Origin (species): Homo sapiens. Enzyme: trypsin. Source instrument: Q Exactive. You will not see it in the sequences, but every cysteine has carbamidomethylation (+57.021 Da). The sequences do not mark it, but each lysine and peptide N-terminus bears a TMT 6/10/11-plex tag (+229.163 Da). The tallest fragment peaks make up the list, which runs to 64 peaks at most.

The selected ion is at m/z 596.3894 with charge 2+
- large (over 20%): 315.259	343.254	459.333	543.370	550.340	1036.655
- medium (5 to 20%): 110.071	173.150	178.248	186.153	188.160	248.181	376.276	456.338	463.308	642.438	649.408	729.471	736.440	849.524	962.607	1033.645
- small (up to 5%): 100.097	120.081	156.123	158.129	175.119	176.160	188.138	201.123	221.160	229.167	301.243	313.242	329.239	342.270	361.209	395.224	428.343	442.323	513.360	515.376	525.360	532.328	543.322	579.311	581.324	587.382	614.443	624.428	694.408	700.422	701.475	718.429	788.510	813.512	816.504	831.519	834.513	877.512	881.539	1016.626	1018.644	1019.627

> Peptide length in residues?
It has 7 residues.

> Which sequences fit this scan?
LLSVSSK
Match probability: 99%
Other contenders: -

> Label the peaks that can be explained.
201.12,internal-LS
315.26,a1+
343.25,b1+
376.28,y1+
428.34,a2+
456.34,b2+
463.31,y2+
515.38,a3+
525.36,b3-H2O+
532.33,y3-H2O+
543.37,b3+
550.34,y3+
587.38,prec-H2O++
614.44,a4+
624.43,b4-H2O+
642.44,b4+
649.41,y4+
701.48,a5+
718.43,y5-H2O+
729.47,b5+
736.44,y5+
788.51,a6+
816.50,b6+
831.52,y6-H2O+
849.52,y6+

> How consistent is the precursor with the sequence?
That is an error of +0.2 ppm, since the calculated m/z is 596.3893.

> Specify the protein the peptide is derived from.
Ubiquitin carboxyl-terminal hydrolase 47 (USP47, Q96K76), residues 773 to 779.